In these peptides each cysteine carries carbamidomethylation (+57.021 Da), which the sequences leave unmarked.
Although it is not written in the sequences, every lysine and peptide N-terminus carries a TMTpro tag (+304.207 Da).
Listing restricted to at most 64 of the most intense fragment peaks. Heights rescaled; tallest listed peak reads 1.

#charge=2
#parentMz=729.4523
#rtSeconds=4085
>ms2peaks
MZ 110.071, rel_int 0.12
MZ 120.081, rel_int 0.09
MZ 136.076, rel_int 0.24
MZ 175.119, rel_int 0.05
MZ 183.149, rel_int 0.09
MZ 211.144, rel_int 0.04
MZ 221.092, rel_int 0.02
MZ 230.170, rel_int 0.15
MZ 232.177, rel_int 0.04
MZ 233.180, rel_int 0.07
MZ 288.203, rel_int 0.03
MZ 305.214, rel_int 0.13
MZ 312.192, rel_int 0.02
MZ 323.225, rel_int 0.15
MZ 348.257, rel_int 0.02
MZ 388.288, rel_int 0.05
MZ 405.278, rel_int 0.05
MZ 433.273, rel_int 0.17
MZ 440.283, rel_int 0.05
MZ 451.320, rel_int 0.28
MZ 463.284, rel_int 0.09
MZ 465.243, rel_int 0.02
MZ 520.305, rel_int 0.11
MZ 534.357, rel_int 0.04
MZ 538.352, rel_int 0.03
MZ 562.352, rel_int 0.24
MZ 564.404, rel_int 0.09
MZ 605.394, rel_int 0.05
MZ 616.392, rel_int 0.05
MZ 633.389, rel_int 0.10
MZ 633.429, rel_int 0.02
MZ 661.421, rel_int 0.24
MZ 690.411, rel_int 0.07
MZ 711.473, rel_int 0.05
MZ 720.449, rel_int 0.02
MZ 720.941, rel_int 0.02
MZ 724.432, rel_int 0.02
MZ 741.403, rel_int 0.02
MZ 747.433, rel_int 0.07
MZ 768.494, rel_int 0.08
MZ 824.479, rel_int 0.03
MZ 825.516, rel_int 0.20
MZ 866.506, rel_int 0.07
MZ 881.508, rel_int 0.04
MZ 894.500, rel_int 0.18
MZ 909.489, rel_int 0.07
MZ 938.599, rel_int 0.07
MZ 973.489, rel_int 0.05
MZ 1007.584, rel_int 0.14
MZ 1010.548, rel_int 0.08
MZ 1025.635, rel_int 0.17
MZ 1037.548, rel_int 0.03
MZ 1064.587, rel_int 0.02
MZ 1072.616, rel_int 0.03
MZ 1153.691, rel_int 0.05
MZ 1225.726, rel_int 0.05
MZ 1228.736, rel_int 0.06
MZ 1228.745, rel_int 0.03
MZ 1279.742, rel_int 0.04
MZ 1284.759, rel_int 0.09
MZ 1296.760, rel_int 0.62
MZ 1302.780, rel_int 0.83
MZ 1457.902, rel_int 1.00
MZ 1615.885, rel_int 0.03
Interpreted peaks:
- y1, 451.320
- y2, 564.404
- y3, 711.473
- y4, 768.494
- y5, 825.516
- y6, 938.599
- y7, 1025.635
- b1, 433.273
- b2, 520.305
- b3, 633.389
- b4, 690.411
- b5, 747.433
- b6, 894.500
- b7, 1007.584
- a1, 405.278
- a3, 605.394
- a6, 866.506
- p-H2O²⁺, 720.449
- p-NH3²⁺, 720.941
- p, 1457.902
- Imm-F, 120.081
- cleaved tag, 305.214
What it could be: {"QSLGGFLK": "99%"}
PTMs: only the fixed ones
Molecular formula: C55[13C]14H114N12[15N]4O17
Monoisotopic mass: 1456.8899 Da
Share of listed intensity explained: 44%
Bonds covered: 7 of 7
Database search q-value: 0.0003
Protein's organism: Rattus norvegicus
Observed mass: 1456.890 Da

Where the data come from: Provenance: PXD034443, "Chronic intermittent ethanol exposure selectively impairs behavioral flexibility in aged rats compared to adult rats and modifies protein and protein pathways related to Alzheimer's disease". Sampled organism(s): Rattus norvegicus. Recorded for this sample: material: hippocampus; time: young adult (8 weeks old at start); tmt mix: ethanol gavage and water gavage rats; fraction: 19. Digest: trypsin. The instrument used was Q Exactive HF.